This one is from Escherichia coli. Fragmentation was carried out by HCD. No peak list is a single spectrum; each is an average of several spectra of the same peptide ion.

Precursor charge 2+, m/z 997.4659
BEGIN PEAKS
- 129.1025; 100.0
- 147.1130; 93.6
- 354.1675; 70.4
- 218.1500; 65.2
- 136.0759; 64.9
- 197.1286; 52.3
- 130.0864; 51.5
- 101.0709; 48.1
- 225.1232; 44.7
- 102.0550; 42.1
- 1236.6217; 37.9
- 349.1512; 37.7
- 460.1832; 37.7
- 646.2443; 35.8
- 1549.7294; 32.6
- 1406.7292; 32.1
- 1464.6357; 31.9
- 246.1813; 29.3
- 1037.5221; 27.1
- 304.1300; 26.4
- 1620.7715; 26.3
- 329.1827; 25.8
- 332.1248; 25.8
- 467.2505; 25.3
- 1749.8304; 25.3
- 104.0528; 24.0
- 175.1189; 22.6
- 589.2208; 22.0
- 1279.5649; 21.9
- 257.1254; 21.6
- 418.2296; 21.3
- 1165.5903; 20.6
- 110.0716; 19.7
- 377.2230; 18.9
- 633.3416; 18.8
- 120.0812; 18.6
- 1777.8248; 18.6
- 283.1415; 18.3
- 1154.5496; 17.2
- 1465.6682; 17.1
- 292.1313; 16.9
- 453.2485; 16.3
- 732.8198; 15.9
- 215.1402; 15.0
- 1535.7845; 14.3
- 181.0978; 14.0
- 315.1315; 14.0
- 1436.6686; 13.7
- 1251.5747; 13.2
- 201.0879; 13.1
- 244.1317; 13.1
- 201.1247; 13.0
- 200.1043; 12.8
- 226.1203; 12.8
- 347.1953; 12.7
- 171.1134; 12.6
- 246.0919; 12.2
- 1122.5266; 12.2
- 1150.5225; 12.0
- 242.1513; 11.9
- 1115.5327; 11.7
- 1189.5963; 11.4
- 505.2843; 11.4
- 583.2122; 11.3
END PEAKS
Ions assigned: 147.1130 = y(1), 246.1813 = y(2), 377.2230 = y(3), 505.2843 = y(4), 633.3416 = y(6), 225.1232 = b(2), 354.1675 = b(3), 467.2505 = b(4), 1115.5327 = b(9), 129.1025 = y(1)-H2O, 130.0864 = y(1)-NH3, 197.1286 = a(2), 257.1254 = int. GAQ, 101.0709 = immonium Q, 102.0550 = immonium E, 104.0528 = immonium M, 120.0812 = immonium F
Shortlist:
1. E(pyro)IELEDKFEN(deam)MGAQMVK, confident
Mods: cyclisation to pyroglutamate on E1 and deamidation on N10
Elemental formula: C86H136N20O30S2
From protein: Chaperonin GroEL (groEL, P0A6F5)
Residues: 59-75
Taxon: Escherichia coli